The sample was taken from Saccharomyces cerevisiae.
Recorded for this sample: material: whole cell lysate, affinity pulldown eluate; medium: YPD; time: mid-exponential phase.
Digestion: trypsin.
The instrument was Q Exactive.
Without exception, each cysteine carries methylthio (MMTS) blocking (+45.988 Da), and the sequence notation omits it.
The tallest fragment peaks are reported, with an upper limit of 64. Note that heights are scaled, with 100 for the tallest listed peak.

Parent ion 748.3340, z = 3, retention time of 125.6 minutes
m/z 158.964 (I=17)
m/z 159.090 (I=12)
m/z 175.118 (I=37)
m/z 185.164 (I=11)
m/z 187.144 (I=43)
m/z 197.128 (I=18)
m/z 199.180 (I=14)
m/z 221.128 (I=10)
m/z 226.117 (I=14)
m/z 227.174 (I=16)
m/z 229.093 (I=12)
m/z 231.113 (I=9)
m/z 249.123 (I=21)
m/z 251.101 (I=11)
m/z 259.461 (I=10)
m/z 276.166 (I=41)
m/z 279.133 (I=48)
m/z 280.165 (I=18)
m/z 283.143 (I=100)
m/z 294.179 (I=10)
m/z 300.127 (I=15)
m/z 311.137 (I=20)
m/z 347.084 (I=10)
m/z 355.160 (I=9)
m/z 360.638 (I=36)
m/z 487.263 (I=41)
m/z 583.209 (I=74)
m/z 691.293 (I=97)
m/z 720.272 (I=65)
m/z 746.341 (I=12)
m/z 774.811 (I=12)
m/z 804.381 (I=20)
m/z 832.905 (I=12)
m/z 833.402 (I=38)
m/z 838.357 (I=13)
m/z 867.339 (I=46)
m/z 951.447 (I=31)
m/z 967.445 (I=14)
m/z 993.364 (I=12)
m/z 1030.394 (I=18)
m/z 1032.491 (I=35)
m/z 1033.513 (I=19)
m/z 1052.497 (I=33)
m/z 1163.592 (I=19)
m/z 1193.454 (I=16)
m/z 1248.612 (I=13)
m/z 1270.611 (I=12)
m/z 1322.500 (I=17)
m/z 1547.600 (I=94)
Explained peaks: 175.118 y1, 226.117 internal PQ, 251.101 internal YS, 283.143 a2, 311.137 b2, 355.160 internal PQE, 360.638 y6++, 583.209 y5, 720.272 y6, 838.357 y13++, 867.339 y7, 1030.394 y8, 1032.491 b9-H2O, 1193.454 y9, 1322.500 y10, 1547.600 y12
Likeliest peptide: FYSGIKPQEYYFHCMAGR
Confidence in the match: confident
Lower-ranked matches: nothing close
Modified residues: only the fixed ones | Formula: C103H143N25O26S3 | Mass error: +0.2 ppm | Bond coverage: 10 of 17 | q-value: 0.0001 | Precursor neutral mass: 2241.980 Da | Order not shown by the fragments: F1-Y2, S3-I5, P7-Q8, C14-G17